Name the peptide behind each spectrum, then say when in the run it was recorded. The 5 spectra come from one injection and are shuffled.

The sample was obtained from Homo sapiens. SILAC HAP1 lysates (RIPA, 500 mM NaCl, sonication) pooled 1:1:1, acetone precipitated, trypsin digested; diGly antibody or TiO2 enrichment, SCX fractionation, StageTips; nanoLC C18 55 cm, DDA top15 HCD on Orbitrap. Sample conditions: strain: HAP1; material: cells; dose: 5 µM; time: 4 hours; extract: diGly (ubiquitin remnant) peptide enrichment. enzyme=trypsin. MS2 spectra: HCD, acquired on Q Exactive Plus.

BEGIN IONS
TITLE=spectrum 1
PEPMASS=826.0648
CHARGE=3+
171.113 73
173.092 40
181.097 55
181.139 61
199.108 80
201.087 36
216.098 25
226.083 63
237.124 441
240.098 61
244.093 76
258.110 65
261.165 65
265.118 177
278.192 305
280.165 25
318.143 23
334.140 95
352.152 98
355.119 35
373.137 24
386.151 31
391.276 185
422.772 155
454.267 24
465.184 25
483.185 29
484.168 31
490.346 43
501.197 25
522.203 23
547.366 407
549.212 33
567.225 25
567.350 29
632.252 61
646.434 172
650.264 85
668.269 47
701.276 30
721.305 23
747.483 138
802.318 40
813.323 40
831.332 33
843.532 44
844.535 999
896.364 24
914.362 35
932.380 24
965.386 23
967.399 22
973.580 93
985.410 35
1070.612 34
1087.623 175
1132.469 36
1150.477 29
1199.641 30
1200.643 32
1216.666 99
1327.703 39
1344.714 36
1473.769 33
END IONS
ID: TYSMGGAYTAEQENEPTVGVIPR[Label:13C(6)]
Estimated confidence: 0.99
Matched peaks: {"844.54": "y8", "237.12": "a2", "547.37": "y5", "278.19": "y2", "391.28": "y3", "265.12": "b2", "1087.62": "y10", "646.43": "y6", "422.77": "y8²⁺", "747.48": "y7", "1216.67": "y11", "352.15": "b3", "334.14": "b3-H2O", "973.58": "y9", "650.26": "b7-H2O", "199.11": "internal-PT", "244.09": "internal-EN", "171.11": "internal-PT-CO", "258.11": "internal-EQ", "261.17": "y2-NH3", "226.08": "internal-EN-H2O", "181.14": "y1", "240.10": "internal-EQ-H2O", "181.10": "internal-PT-H2O", "668.27": "b7", "490.35": "y4", "813.32": "b8-H2O", "173.09": "internal-TA", "1327.70": "y12-NH3", "201.09": "internal-AE", "1344.71": "y12", "1132.47": "b11", "914.36": "b9-H2O", "985.41": "b10-H2O", "1473.77": "y13", "831.33": "b8", "1200.64": "y11-NH3+i", "1199.64": "y11-NH3", "567.35": "internal-PTVGVI", "483.19": "b4", "216.10": "internal-EN-CO", "501.20": "internal-EQEN", "465.18": "b4-H2O", "454.27": "internal-PTVGV", "932.38": "b9", "373.14": "internal-ENE", "522.20": "b5-H2O"}
tR = 56.8 min

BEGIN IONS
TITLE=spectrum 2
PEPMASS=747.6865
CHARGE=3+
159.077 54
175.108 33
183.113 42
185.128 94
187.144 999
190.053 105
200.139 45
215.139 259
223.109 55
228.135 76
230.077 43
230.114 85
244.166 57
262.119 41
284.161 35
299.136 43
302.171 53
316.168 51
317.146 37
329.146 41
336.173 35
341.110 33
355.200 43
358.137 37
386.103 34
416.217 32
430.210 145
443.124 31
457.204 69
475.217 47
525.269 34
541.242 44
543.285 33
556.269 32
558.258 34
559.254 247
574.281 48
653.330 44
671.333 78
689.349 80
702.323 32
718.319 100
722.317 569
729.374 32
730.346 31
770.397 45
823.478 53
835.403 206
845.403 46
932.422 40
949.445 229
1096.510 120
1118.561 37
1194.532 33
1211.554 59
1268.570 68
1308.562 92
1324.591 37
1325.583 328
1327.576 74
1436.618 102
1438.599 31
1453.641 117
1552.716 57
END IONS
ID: TISASTQVQGGDFNLYENMR[Label:13C(6)15N(4)]
Estimated confidence: 0.99
Matched peaks: {"187.14": "a2", "722.32": "y5", "1325.58": "y11", "215.14": "b2", "559.25": "y4", "949.45": "y7", "835.40": "y6", "430.21": "y3", "1096.51": "y8", "1453.64": "y12", "1436.62": "y12-NH3", "718.32": "y12-H2O²⁺", "185.13": "y1", "1308.56": "y11-NH3", "230.11": "internal-TQ", "689.35": "b7", "671.33": "b7-H2O", "228.14": "internal-QV", "1268.57": "y10", "1552.72": "y13", "159.08": "internal-SA", "302.17": "b3", "316.17": "y2", "770.40": "b8-H2O", "200.14": "internal-QV-CO", "541.24": "y4-H2O", "299.14": "internal-STQ-H2O", "355.20": "b4-H2O", "230.08": "internal-GGD", "262.12": "internal-FN", "932.42": "y7-NH3", "358.14": "internal-QGGD", "317.15": "internal-STQ", "284.16": "b3-H2O", "416.22": "internal-STQV"}
tR = 58.5 min

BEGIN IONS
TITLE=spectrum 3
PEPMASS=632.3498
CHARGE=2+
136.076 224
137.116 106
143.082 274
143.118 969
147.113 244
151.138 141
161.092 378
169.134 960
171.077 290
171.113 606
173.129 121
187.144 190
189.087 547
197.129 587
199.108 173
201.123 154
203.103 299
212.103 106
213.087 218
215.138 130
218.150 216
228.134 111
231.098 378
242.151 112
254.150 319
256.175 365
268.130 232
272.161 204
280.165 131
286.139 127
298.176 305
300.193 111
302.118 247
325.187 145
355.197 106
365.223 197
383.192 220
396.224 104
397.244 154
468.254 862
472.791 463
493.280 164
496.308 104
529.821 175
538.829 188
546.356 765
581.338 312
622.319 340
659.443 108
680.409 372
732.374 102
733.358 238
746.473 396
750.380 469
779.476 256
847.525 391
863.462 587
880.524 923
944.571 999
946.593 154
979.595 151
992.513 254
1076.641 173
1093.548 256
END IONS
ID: STMPTSLPNLAK[Label:2H(4)]
Estimated confidence: 0.99
Matched peaks: {"944.57": "y9", "546.36": "y5", "189.09": "b2", "472.79": "y9²⁺", "746.47": "y7", "847.53": "y8", "161.09": "a2", "298.18": "internal-SLP", "171.08": "b2-H2O", "302.12": "b3-H2O", "268.13": "internal-PTS-H2O", "365.22": "y7-NH3²⁺", "325.19": "internal-LPN", "151.14": "y1", "280.17": "internal-SLP-H2O", "286.14": "internal-PTS", "659.44": "y6", "396.22": "internal-PNLA"}
tR = 51.3 min

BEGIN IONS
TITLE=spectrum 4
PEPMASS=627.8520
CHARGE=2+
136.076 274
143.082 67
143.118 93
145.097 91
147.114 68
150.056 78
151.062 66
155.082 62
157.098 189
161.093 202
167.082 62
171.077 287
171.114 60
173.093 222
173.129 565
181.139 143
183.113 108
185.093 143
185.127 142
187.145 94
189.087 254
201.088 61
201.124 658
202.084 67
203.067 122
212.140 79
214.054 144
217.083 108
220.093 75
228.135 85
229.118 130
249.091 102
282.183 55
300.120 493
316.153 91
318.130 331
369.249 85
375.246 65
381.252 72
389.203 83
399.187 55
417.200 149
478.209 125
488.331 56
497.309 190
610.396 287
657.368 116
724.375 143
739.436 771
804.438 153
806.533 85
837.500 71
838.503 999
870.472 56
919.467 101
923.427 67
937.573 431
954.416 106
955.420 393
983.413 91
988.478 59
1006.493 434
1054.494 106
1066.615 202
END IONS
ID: TSEVVEIQALR[Label:13C(6)15N(4)]
Estimated confidence: 0.99
Matched peaks: {"838.50": "y7", "739.44": "y6", "201.12": "internal-EV-CO", "300.12": "b3-H2O", "937.57": "y8", "318.13": "b3", "171.08": "b2-H2O", "610.40": "y5", "189.09": "b2", "161.09": "a2", "1066.62": "y9", "497.31": "y4", "417.20": "b4", "185.13": "y1", "229.12": "internal-EV", "217.08": "internal-SE", "316.15": "internal-SEV", "369.25": "y3", "389.20": "a4", "399.19": "b4-H2O"}
tR = 50.7 min

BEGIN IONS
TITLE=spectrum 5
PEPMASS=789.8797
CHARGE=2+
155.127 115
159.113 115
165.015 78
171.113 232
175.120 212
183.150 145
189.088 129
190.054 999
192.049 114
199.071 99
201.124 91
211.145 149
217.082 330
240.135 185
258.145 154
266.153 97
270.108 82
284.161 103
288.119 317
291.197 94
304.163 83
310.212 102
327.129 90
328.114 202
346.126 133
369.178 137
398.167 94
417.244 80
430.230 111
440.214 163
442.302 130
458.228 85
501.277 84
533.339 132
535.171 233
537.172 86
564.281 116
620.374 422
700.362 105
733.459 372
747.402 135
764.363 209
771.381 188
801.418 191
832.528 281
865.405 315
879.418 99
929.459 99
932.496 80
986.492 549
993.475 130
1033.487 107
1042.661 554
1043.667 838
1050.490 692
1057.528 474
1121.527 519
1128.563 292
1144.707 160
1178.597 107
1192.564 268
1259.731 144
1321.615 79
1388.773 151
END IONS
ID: GLSEAAGQTAQ[Deamidated]M[Oxidation]LER
Estimated confidence: 0.98
Matched peaks: {"1050.49": "y9", "986.49": "y9-CH4SO", "1121.53": "y10", "1057.53": "y10-CH4SO", "288.12": "internal-SEA", "865.41": "y7", "1128.56": "y11-CH4SO", "1192.56": "y11", "171.11": "b2", "175.12": "y1", "764.36": "y6", "240.14": "b3-H2O", "440.21": "b5-H2O", "258.15": "b3", "369.18": "b4-H2O", "993.48": "y8", "564.28": "y4", "430.23": "a5", "700.36": "y6-CH4SO", "458.23": "b5", "304.16": "y2", "270.11": "internal-SEA-H2O", "417.24": "y3", "1321.62": "y12"}
tR = 43.6 min